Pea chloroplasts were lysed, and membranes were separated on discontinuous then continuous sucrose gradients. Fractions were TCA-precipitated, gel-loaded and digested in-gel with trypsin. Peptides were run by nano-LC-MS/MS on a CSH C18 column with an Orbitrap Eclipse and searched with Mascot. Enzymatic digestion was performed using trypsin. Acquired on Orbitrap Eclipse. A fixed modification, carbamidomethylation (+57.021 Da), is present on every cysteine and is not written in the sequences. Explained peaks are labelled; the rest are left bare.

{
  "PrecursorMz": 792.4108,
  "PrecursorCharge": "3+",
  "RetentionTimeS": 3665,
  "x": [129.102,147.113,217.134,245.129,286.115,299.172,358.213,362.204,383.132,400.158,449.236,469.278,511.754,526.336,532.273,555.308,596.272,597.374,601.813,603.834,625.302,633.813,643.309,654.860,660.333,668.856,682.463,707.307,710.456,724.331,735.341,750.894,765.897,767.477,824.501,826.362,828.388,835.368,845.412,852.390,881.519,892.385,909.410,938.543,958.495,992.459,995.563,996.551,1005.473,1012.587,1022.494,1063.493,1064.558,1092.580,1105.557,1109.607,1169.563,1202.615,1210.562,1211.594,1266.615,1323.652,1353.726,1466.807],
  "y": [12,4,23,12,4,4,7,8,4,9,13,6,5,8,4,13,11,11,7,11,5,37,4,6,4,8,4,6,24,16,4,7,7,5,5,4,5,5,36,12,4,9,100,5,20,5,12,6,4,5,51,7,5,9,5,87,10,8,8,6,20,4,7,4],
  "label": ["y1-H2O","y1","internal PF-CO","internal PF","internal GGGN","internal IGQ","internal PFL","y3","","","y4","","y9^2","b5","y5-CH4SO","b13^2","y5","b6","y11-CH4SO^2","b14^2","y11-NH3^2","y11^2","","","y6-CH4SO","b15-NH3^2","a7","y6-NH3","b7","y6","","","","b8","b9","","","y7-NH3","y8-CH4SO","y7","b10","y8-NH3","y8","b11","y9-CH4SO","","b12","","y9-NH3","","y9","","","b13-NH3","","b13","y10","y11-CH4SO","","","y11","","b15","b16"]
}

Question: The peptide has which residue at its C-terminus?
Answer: Lysine, i.e. K.

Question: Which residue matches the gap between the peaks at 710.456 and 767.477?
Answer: They sit 57.021 apart, and that matches glycine (G) (residue mass 57.021).

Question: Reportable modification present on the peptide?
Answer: Yes, record oxidation on M20.

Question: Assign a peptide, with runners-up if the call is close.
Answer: KIGQVAIGGGGGNPFLGQQM(+15.99)SSQK [99%]

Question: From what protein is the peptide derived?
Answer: AAA+ ATPase domain-containing protein (KIW84_050337, A0A9D5A987, Pisum sativum), residues 622 to 645.

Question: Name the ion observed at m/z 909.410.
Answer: The identity of the m/z 909.410 peak is y8: the last 8 residues (GQQMSSQK), charge 1+.

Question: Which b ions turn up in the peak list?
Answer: b5, b6, b7, b8, b9, b10, b11, b12, b13, b14, b15 and b16.

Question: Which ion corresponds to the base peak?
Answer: The peak at m/z 909.410 is the ion y8, which here means the last 8 residues (GQQMSSQK), charge 1+.